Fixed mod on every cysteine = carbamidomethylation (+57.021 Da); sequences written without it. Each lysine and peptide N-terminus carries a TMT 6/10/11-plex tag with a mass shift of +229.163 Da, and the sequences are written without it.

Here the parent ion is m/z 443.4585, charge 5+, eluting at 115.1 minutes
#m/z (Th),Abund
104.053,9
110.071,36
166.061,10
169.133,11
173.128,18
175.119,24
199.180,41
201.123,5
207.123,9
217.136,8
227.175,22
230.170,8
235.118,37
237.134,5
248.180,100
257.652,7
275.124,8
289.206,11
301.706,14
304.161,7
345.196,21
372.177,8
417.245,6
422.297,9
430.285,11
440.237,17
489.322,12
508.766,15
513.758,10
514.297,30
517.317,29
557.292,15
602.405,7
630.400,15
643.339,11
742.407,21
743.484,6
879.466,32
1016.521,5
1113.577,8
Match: LSSLIILMPHHVEPLER, secure
Share of listed intensity explained: 71%
Backbone bonds with an ion: 13 of 16
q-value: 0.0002
From protein: Serpin H1 (Serpinh1, P19324)
Protein positions: 263-279
Order not shown by the fragments: L1-S2, I6-M8
Peak assignments:
imm M	104.053
imm H	110.071
int(SL-CO)	173.128
y1	175.119
int(LI-CO)	199.180
int(SL)	201.123
int(PH-CO)	207.123
int(LI)	227.175
tag ion	230.170
int(PH)	235.118
int(HV)	237.134
y4²⁺	257.652
int(HH)	275.124
y2	304.161
int(PHH)	372.177
y3	417.245
b2	430.285
y7²⁺	440.237
a3	489.322
y8²⁺	508.766
y4	514.297
b3	517.317
y9²⁺	557.292
a4	602.405
b4	630.400
y5	643.339
y6	742.407
b5	743.484
y7	879.466
y8	1016.521
y9	1113.577

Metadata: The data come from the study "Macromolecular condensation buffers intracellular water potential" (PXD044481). The material is from Mus musculus. Sample conditions: material: primary lung fibroblasts; tmt channels: control, hypoosmotic, hyperosmotic, low temperature, high temperature (duplicates) mixed in one run. Proteins were proteolysed with trypsin. Instrument = Q Exactive; fragmentation = HCD.